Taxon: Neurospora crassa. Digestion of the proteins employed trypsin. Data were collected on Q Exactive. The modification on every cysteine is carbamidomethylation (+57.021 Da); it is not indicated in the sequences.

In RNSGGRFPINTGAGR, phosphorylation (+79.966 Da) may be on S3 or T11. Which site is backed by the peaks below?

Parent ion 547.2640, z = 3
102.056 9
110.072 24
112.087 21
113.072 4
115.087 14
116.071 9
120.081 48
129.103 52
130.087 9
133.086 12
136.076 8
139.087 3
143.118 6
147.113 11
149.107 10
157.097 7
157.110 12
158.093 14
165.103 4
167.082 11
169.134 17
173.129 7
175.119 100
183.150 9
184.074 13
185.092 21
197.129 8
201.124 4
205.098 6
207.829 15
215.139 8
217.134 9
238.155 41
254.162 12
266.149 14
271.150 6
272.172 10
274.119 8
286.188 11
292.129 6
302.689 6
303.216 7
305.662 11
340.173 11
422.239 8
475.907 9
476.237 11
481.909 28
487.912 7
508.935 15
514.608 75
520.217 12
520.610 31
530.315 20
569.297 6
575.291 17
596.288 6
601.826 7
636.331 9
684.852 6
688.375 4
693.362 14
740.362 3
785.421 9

The modification sits at S3, so the peptide is RNS[Phospho]GGRFPINTGAGR. The signal assigned to y6 at 575.291, y12++ at 601.826 and y8 at 785.421 is compatible with S3 and not with T11.

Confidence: 0.99
Interpreted peaks:
m/z 175.119: y1
m/z 575.291: y6
m/z 688.375: y7
m/z 785.421: y8
m/z 601.826: y12++
m/z 271.150: b2
m/z 157.110: y1-H2O
m/z 158.093: y1-NH3
m/z 636.331: y13-H3PO4++
m/z 693.362: y14-H3PO4++
m/z 340.173: b3-H3PO4
m/z 305.662: b6-H3PO4++
m/z 514.608: prec-H3PO4+++
m/z 112.087: Imm-R-NH3
m/z 120.081: Imm-F